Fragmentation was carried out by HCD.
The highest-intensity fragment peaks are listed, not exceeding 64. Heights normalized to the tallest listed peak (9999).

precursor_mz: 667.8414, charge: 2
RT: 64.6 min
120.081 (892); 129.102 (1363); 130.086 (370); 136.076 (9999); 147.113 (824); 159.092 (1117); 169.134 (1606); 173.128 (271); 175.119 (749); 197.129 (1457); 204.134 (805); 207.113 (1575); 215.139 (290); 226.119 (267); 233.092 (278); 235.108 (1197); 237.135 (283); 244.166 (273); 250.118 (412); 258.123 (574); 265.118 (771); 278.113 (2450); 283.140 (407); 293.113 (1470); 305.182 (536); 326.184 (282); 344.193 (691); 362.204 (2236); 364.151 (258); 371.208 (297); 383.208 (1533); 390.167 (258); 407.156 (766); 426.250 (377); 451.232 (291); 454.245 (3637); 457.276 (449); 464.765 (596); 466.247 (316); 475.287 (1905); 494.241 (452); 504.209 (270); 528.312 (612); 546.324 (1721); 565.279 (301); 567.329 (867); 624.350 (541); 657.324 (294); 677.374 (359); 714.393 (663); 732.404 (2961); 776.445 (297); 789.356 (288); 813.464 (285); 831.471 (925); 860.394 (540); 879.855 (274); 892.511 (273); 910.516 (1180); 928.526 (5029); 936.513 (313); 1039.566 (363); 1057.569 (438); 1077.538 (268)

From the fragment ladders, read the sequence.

The precursor appears at m/z 667.8414 with charge 2+; its neutral mass is 1333.668 Da.

Starting from water plus a proton (19.018), the y series reads from the C-terminus:
y1 147.113: +128.095 = K
y2 204.134: +57.021 = G
y3 305.182: +101.048 = T
y4 362.204: +57.022 = G
y5 475.287: +113.083 = L/I
y6 546.324: +71.037 = A
y7 732.404: +186.080 = W
y8 831.471: +99.067 = V
y9 928.526: +97.055 = P
y10 1057.569: +129.043 = E
Gap from the last y ion to MH+: 277.11 = maybe N + Y; order not shown

Series: b; read from: N-terminus; start: a proton (1.007):
b2 278.113: +277.106 = maybe N + Y; order not shown
b3 407.156: +129.043 = E
b4 504.209: +97.053 = P
b6 789.356: +285.147 = maybe E + R, or V + W; order not shown
b7 860.394: +71.038 = A

Together the steps give (277.106 Da)EPVWALGTGK, with each open stretch written as its mass. L is written for L/I.

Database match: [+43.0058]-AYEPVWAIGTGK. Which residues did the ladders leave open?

[+43.0058]-AY weighs 277.106, for the gap of 277.106.
Its calculated mass is 1333.667 Da, and the precursor gives 1333.668.

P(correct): 99%
Explained peaks: imm Y (136.076); y(9) (928.526); internal PVWA (454.245); y(7) (732.404); b(2) (278.113); y(4) (362.204); y(5) (475.287); y(6) (546.324); internal PV-CO (169.134); internal PVW (383.208); internal YE (293.113); internal PV (197.129); y(1)-H2O (129.102); y(9)-H2O (910.516); imm W (159.092); y(8) (831.471); internal PVWAI (567.329); y(1) (147.113); y(2) (204.134); internal YE-CO (265.118); b(3) (407.156); y(4)-H2O (344.193); y(7)-H2O (714.393); y(6)-H2O (528.312); y(9)(2+) (464.765); internal WA (258.123); internal PVWAIG (624.350); b(7) (860.394); y(3) (305.182); y(5)-H2O (457.276); y(10) (1057.569); a(2) (250.118); y(1)-NH3 (130.086); y(10)-H2O (1039.566); internal WAI (371.208); b(6) (789.356); y(8)-H2O (813.464); b(4) (504.209); internal YEP (390.167)